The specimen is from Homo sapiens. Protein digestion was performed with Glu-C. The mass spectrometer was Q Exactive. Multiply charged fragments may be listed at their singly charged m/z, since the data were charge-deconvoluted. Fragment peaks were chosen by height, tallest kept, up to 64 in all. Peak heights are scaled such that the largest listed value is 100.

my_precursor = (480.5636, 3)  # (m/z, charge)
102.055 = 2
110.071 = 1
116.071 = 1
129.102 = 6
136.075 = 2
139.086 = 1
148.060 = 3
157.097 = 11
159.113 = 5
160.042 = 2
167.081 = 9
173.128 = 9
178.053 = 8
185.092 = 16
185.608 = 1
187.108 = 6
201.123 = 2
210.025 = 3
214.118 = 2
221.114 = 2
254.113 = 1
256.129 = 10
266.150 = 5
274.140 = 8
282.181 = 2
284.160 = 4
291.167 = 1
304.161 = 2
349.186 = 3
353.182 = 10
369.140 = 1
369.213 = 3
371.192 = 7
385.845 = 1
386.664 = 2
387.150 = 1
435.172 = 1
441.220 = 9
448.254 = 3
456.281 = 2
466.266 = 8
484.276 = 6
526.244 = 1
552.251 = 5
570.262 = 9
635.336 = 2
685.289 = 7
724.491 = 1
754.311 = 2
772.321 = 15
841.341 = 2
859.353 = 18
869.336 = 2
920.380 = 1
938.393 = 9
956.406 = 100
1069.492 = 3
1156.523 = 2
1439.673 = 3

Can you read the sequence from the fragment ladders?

The 3+ precursor at m/z 480.5636 corresponds to a neutral mass of 1438.669 Da.

y series | from C-terminus | start H2O + H+ (19.018):
y1 148.060: +129.042 = E
y2 304.161: +156.101 = R
y3 441.220: +137.059 = H
y4 570.262: +129.042 = E
y5 685.289: +115.027 = D
y6 772.321: +87.032 = S
y7 859.353: +87.032 = S
y8 956.406: +97.053 = P
y9 1069.492: +113.086 = L/I
y10 1156.523: +87.031 = S
The gap from the last y ion to the whole peptide (MH+) is 283.15, which corresponds to residues not identified by this step

Start at 1.007 (a proton) and follow the b series from the N-terminus:
b2 185.092: +184.085 = a mass that would fit P + S
b3 284.160: +99.068 = V
b4 371.192: +87.032 = S
b5 484.276: +113.084 = L/I

Result: [184.085 Da]VSLPSSDEHRE, incomplete where a mass is shown. Mass does not tell L from I, so L stands for either.

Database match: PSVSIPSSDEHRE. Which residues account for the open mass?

PS weighs 184.085, for the gap of 184.085.
Peptide mass: 1438.669 Da (calculated).

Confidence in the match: 0.99
Identified fragments: 148.060 is y1, 304.161 is y2, 441.220 is y3, 221.114 is y3^2+, 570.262 is y4, 685.289 is y5, 772.321 is y6, 386.664 is y6^2+, 859.353 is y7, 956.406 is y8, 1069.492 is y9, 1156.523 is y10, 185.092 is b2, 284.160 is b3, 371.192 is b4, 484.276 is b5, 552.251 is y4-18, 754.311 is y6-18, 841.341 is y7-18, 938.393 is y8-18, 526.244 is y9-18^2+, 167.081 is b2-18, 266.150 is b3-18, 353.182 is b4-18, 466.266 is b5-18, 157.097 is a2, 456.281 is a5, 1439.673 is precursor, 159.113 is int. SV-28, 173.128 is int. SI-28, 187.108 is int. SV, 201.123 is int. SI, 256.129 is int. SVS-18, 274.140 is int. SVS, 387.150 is int. PSSD, 102.055 is Imm-E, 110.071 is Imm-H